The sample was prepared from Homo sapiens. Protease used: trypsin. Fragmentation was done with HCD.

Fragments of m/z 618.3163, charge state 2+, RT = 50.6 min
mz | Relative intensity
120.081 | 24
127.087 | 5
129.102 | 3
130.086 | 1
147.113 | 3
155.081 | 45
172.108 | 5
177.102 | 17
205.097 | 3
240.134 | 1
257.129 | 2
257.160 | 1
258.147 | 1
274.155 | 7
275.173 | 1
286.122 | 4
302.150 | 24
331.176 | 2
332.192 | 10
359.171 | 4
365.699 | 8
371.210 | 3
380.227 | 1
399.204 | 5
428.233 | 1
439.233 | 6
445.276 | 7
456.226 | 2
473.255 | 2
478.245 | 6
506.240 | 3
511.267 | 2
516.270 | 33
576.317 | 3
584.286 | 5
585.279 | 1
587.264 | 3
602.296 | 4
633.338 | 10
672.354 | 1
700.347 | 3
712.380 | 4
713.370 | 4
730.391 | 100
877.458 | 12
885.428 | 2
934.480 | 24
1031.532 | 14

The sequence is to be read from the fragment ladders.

For the precursor at m/z 618.3163 in charge state 2+, the neutral mass is 1234.618 Da.

Start at 19.018 (water plus a proton) and follow the y series from the C-terminus:
y1 147.113: +128.095 = K
y2 275.173: +128.060 = Q
y3 332.192: +57.019 = G
y4 445.276: +113.084 = L/I
y5 576.317: +131.041 = M
y6 633.338: +57.021 = G
y7 730.391: +97.053 = P
y8 877.458: +147.067 = F
y9 934.480: +57.022 = G
y10 1031.532: +97.052 = P
Delta (MH+ - last y): 204.09 = perhaps F + G (order unknown)

b series, read from the N-terminus, starting from a proton (1.007):
b2 205.097: +204.090 = perhaps F + G (order unknown)
b3 302.150: +97.053 = P
b4 359.171: +57.021 = G
b5 506.240: +147.069 = F

Sequence with mass gaps: [204.090 Da]PGFPGMLGQK. I and L are not distinguished.

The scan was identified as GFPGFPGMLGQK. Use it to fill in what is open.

204.090: GF, 204.090 by calculation
The peptide's calculated mass is 1234.617 Da.

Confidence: 0.99
Peak labels: [(120.081, "imm(F)"), (127.087, "internal PG-CO"), (129.102, "y1-H2O+"), (130.086, "y1-NH3+"), (147.113, "y1+"), (155.081, "internal PG"), (177.102, "a2+"), (205.097, "b2+"), (257.160, "y2-H2O+"), (258.147, "y2-NH3+"), (274.155, "a3+"), (275.173, "y2+"), (286.122, "internal PGM"), (302.150, "b3+"), (331.176, "a4+"), (332.192, "y3+"), (359.171, "b4+"), (365.699, "y7++"), (399.204, "internal PGFP"), (439.233, "y8++"), (445.276, "y4+"), (456.226, "internal PGFPG"), (478.245, "a5+"), (506.240, "b5+"), (516.270, "y10++"), (576.317, "y5+"), (584.286, "internal PGMLGQ"), (585.279, "b6-H2O+"), (587.264, "internal PGFPGM"), (633.338, "y6+"), (713.370, "y7-NH3+"), (730.391, "y7+"), (877.458, "y8+"), (934.480, "y9+"), (1031.532, "y10+")]